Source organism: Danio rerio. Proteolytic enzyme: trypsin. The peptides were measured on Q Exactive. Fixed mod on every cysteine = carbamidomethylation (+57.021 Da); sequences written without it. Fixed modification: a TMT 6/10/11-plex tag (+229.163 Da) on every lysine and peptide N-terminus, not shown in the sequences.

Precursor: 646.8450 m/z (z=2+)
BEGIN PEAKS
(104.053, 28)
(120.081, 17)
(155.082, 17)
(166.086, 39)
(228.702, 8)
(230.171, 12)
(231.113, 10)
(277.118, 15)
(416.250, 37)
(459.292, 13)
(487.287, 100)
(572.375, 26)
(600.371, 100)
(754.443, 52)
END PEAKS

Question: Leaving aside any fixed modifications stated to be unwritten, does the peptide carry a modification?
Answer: No reportable modification.

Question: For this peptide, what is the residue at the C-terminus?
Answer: F, phenylalanine.

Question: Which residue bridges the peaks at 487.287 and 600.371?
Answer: The interval measures 113.084 and matches leucine or isoleucine (L/I), residue mass 113.084.

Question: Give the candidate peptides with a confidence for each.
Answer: WAIPGMLEF (prob. 0.99)

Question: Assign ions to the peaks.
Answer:
ion	m/z
y_1	166.086
b_1	416.250
b_2	487.287
b_3	600.371
b_5	754.443
y_2-H2O	277.118
a_2	459.292
a_3	572.375
internal-PG	155.082
Imm-M	104.053
Imm-F	120.081
intact tag	230.171